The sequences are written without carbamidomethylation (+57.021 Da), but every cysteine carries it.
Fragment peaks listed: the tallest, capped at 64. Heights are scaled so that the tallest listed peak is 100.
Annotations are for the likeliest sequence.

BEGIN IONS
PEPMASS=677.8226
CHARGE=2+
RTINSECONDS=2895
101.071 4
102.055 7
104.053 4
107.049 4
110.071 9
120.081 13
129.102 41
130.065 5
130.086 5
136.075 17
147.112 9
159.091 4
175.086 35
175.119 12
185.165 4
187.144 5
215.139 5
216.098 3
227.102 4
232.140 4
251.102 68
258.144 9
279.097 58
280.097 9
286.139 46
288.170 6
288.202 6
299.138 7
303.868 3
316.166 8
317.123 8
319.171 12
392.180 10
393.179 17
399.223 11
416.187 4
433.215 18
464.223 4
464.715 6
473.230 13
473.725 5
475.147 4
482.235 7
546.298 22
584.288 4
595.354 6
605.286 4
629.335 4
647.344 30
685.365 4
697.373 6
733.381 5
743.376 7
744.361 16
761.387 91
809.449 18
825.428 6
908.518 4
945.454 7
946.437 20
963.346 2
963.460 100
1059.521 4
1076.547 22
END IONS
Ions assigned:
y1: 175.119
y2: 232.140
y3: 319.171
y4: 433.215
y5: 546.298
y6: 647.344
y7: 761.387
y8: 963.460
y8++: 482.235
y9: 1076.547
b2: 279.097
b3: 392.180
y4-NH3: 416.187
y6-H2O: 629.335
y7-H2O: 743.376
y7-NH3: 744.361
y8-H2O: 945.454
y8-NH3: 946.437
y8-H2O++: 473.230
y8-NH3++: 473.725
y9-NH3: 1059.521
a2: 251.102
TL-CO internal: 187.144
TL internal: 215.139
NT internal: 216.098
IW(+15.99)-CO internal: 288.170
IW(+15.99) internal: 316.166
W(+15.99)N internal: 317.123
Y immonium: 136.075
W immonium: 159.091
Proposed sequence: DYIW(+15.99)NTLNSGR (prob. 0.90)
PTMs: oxidation on W4
Chemical formula: C59H87N17O20
Monoisotopic mass: 1353.6313 Da
Precursor mass error: -0.5 ppm
Bond coverage: 9 of 10
Protein: Citrate synthase, mitochondrial (CS, O75390)
Organism: Homo sapiens
Neutral mass: 1353.631 Da
Residues whose order the peaks leave open: D1-Y2

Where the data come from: The material is from Homo sapiens. Recorded for this sample: material: right atrium biopsy; clinical group: mitral valve regurgitation; fraction: 12. The protein sample was treated with trypsin for digestion. Tandem mass spectra were obtained on Q Exactive by means of HCD fragmentation.